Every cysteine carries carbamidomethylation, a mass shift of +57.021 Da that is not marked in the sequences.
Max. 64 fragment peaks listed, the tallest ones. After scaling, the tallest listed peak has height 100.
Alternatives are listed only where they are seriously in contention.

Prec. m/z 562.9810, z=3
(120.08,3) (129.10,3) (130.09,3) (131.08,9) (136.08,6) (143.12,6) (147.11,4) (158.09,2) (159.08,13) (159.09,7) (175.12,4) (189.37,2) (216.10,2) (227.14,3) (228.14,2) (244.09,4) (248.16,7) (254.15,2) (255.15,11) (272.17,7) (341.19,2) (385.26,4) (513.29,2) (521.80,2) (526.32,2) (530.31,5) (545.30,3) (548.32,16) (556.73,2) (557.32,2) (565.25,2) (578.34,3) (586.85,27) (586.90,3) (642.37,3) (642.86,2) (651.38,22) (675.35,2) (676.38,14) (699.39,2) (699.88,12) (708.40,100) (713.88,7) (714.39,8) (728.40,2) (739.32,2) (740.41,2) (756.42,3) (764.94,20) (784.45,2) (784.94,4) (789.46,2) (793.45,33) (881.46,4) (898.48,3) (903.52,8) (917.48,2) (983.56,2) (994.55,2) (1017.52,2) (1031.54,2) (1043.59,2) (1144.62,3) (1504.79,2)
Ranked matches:
- TGINELRNLQYLPR (0.99)
Elemental formula: C74H123N23O22; Calculated mass: 1685.9213 Da; Intensity explained: 80%; Backbone bonds with an ion: 12 of 13; Protein match: Uncharacterized protein LOC113496134 (LOC113496134, A0A7E5VRY9); Location: 559-572; Species: Trichoplusia ni; Observed mass: 1685.921 Da
Peak identities:
131.08,a_2
136.08,Y immonium
158.09,y_1-NH3
159.08,b_2
175.12,y_1
216.10,internal-NE-CO
228.14,internal-IN
244.09,internal-NE
254.15,b_3-H2O
255.15,y_2-NH3
272.17,y_2
385.26,y_3
513.29,internal-NELR
521.80,y_8-NH3²⁺
530.31,y_8²⁺
548.32,y_4
557.32,parent-NH3³⁺
578.34,y_9-NH3²⁺
586.85,y_9²⁺
642.37,y_10-H2O²⁺
642.86,y_10-NH3²⁺
651.38,y_10²⁺
676.38,y_5
699.39,b_12-H2O²⁺
699.88,b_12-NH3²⁺
708.40,b_12²⁺
756.42,y_12-NH3²⁺
764.94,y_12²⁺
784.94,y_13-NH3²⁺
789.46,y_6
793.45,y_13²⁺
881.46,b_8-NH3
898.48,b_8
903.52,y_7
994.55,b_9-NH3

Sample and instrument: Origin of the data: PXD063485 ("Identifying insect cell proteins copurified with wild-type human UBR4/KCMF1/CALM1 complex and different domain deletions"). Sample source (organism): Trichoplusia ni. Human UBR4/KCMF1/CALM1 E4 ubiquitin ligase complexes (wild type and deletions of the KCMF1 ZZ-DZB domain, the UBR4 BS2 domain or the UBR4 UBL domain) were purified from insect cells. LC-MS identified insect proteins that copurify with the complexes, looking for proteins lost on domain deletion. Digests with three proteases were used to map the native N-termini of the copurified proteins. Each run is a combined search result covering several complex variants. Experimental condition: strain: High Five cells; material: purified recombinant human UBR4/KCMF1/CALM1 complex with copurified insect proteins; extract: HisTrap affinity and size-exclusion purification. Proteins were proteolysed with trypsin. MS2 spectra: HCD, acquired on Orbitrap Exploris 480.